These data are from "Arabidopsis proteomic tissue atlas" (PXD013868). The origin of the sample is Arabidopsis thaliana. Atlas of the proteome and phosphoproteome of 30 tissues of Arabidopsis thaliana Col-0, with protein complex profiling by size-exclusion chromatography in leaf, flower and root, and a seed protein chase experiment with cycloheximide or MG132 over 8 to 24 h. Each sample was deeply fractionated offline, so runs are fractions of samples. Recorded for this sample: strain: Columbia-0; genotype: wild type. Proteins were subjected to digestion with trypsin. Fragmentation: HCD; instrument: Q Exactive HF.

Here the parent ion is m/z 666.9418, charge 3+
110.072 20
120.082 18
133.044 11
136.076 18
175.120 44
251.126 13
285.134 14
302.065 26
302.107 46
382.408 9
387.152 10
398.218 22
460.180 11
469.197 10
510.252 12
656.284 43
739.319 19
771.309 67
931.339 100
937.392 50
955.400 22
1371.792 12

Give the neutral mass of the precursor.
1997.804 Da = 3 × (m/z − 1.00728).

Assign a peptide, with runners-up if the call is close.
#1 HMQINDESLC(cam)DSC(cam)YAR: 99%

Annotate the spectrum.
110.07	imm H
133.04	imm C(cam)
136.08	imm Y
175.12	y1
285.13	y4++
469.20	b8-H2O++
510.25	b4
656.28	y5
739.32	b6
771.31	y6
931.34	y7
937.39	b8-H2O
955.40	b8